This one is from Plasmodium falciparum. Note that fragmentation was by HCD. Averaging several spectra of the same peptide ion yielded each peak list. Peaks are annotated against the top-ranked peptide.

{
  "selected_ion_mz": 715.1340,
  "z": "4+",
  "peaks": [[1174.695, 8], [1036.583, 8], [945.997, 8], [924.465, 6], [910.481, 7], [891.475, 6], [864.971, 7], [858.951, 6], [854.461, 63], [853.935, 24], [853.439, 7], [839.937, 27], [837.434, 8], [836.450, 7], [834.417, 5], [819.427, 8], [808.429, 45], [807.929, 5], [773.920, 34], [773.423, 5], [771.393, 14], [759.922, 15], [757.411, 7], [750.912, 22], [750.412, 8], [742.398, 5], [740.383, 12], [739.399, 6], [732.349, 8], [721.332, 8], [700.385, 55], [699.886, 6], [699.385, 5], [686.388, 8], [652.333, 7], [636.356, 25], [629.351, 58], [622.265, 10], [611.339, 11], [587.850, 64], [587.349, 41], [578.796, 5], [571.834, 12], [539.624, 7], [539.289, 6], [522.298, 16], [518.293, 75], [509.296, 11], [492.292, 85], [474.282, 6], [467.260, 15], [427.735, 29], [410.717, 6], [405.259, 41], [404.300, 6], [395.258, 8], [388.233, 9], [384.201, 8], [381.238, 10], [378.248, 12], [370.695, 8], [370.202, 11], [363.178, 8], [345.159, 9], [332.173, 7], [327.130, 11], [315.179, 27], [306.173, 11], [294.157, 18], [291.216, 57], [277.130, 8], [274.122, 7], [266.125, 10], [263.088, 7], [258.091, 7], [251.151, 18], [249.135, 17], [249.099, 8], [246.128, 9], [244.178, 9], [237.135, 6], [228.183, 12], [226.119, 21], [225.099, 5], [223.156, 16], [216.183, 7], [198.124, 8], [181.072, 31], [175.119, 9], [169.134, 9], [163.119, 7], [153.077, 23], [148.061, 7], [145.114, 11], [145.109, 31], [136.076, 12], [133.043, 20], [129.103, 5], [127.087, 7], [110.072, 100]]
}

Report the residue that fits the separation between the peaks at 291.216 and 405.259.
The interval measures 114.043 and matches asparagine (N), residue mass 114.043.

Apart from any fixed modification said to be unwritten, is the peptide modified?
Yes, it bears an iTRAQ 4-plex tag on the N-terminus, an iTRAQ 4-plex tag on K6, carbamidomethylation on C11 and an iTRAQ 4-plex tag on K20.

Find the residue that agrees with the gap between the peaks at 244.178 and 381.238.
The gap comes to 137.060. The residue that fits is histidine (H), residue mass 137.059.

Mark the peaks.
y1+ +K[iTRAQ4plex] 291.216
y2+ +N 405.259
y3+ +S 492.292
y4+ +H 629.351
y4++ 315.179
y5+ +Q 757.411
y6+ +P 854.461
y6++ 427.735
b1+ +[iTRAQ4plex]-V 244.178
b2+ +H 381.238
b3+ +Q 509.296
b5+ +FD 771.393
b6++ +K[iTRAQ4plex] 522.298
b7++ +V 571.834
b8++ +E 636.356
b9++ +Q 700.385
b9+++ 467.260
b10++ +F 773.920
b11++ +C[Carbamidomethyl] 853.935
b12++ +I 910.481
b13++ +A 945.997
y2-NH3+ 388.233
y3-H2O+ 474.282
y4-H2O+ 611.339
y4-H2O++ 306.173
y5-H2O+ 739.399
y5-NH3+ 740.383
y5-H2O++ 370.202
y5-NH3++ 370.695
y6-H2O+ 836.450
y6-NH3+ 837.434
a1+ 216.183
internal PQ-CO 198.124
internal HS 225.099
internal PQ 226.119
internal C[Carbamidomethyl]I-CO 246.128
internal HQ 266.125
internal C[Carbamidomethyl]I 274.122
internal C[Carbamidomethyl]IA 345.159
internal PQH 363.178
immonium H 110.072
immonium C(cam) 133.043
intact tag 145.109

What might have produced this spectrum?
[iTRAQ4plex]-VHQFDK[iTRAQ4plex]VEQFC[Carbamidomethyl]IALPQHSNK[iTRAQ4plex]
Posterior probability: 0.99